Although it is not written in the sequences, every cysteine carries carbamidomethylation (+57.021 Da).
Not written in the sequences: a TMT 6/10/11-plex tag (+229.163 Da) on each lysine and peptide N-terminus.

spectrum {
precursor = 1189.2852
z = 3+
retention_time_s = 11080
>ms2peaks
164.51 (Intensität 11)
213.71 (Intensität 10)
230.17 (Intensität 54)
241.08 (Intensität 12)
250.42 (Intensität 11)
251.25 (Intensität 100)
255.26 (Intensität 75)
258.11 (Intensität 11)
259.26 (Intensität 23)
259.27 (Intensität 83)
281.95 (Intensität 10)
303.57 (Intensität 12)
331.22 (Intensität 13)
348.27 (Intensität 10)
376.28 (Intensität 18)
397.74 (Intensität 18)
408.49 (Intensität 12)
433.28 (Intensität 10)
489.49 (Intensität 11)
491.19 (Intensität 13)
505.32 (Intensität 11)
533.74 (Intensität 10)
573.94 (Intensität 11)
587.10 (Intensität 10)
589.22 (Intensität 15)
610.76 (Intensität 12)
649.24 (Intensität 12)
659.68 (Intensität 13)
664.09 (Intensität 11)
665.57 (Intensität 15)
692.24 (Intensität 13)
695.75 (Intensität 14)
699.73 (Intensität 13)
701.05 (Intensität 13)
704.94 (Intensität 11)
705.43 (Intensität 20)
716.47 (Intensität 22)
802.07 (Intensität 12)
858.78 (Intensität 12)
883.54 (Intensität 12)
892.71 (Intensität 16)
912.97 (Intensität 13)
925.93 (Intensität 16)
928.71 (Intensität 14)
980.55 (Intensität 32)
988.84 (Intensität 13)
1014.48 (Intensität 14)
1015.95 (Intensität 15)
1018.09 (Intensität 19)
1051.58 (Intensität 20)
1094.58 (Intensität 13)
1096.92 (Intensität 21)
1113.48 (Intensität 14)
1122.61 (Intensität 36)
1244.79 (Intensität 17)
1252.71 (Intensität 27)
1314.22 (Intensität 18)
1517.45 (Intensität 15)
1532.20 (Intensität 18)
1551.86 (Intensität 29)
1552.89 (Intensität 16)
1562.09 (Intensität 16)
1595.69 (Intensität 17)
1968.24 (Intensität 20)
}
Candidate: EKLCYVALDFEQEMQTAATSSSLEK, 90%
Formula: C147[13C]12H256N33[15N]3O51S2
Explained intensity: 18%
Cleavages seen: 7 of 24
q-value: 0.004
Source protein: Actin beta/gamma 1 (MGAL_10B046341, A0A8B6ERS1)
Protein positions: 215-239
Neutral mass: 3564.834 Da
Order not shown by the fragments: E1-K2, L3-T16, T19-S21, S22-L23
Matched peaks: 230.17 = tag ion | 1122.61 = y9 | 980.55 = y7 | 716.47 = b2 | 705.43 = y4 | 1051.58 = y8 | 376.28 = y1 | 331.22 = a1 | 505.32 = y2

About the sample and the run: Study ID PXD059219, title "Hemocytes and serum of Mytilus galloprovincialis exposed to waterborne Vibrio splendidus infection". organism=Mytilus galloprovincialis. Experimental condition: run type: fraction series; material: hemocytes; tmt mix: 5 control and 5 Vibrio splendidus infected pools; fraction: high pH fraction 6. Digestion: trypsin. Mass spectrometer used: LTQ Orbitrap Elite.